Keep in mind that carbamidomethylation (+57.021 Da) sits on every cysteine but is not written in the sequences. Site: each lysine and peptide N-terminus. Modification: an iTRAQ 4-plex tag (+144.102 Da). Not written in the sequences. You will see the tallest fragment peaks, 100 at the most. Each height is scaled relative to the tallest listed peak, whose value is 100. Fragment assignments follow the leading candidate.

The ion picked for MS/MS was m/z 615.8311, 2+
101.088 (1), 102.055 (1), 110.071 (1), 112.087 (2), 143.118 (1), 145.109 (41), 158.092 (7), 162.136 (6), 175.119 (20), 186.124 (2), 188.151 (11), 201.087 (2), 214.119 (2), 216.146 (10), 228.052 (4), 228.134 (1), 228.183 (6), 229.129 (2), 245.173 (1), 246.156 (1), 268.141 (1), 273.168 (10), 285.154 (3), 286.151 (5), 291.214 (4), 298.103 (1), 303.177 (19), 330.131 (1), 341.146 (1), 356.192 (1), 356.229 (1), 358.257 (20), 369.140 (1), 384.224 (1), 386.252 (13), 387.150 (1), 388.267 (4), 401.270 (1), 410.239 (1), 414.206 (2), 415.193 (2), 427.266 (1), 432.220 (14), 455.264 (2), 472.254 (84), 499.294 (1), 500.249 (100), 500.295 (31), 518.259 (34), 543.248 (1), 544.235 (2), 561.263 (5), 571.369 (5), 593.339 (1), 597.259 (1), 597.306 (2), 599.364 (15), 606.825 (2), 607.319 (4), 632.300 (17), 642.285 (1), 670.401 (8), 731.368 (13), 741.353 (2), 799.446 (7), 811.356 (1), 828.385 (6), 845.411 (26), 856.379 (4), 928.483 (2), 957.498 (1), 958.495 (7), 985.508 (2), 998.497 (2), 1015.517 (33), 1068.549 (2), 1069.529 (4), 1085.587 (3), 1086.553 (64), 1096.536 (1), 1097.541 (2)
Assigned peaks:
102.055	immonium E
112.087	immonium R-NH3
145.109	cleaved tag
158.092	y1-NH3
175.119	y1
186.124	internal NV-CO
188.151	a1
201.087	internal AE
214.119	internal NV
216.146	b1
228.134	internal LN
229.129	y2-NH3
245.173	a2
246.156	y2
273.168	b2
285.154	internal GLN
286.151	y3-NH3
303.177	y3
330.131	internal AEE
358.257	a3
384.224	internal GLNV
386.252	b3
387.150	internal AEEG
414.206	y4-H2O
415.193	y4-NH3
432.220	y4
500.295	b4
543.248	y5-H2O
544.235	y5-NH3
561.263	y5
571.369	a5
599.364	b5
606.825	p-H2O(2+)
607.319	p-NH3(2+)
632.300	y6
670.401	b6
731.368	y7
799.446	b7
828.385	y8-NH3
845.411	y8
928.483	b8
958.495	y9
985.508	b9
998.497	y10-NH3
1015.517	y10
Peptide matches:
  AGLNVAEEGAR (prob. 99%)
PTMs: only the fixed ones
Calculated mass: 1229.6486 Da
Intensity explained: 53%
Cleavages seen: 10 of 10
From protein: Phospholipase B1, membrane-associated (Plb1, Q3TTY0)
Position in protein: 1168-1178
Neutral mass: 1229.648 Da
Order not shown by the fragments: none

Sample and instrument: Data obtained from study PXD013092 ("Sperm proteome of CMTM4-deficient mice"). Organism of origin: Mus musculus. Experimental condition: material: sperm; itraq mix: Cmtm4 knockout and wild type. The peptides result from digestion with trypsin. Source instrument: Q Exactive.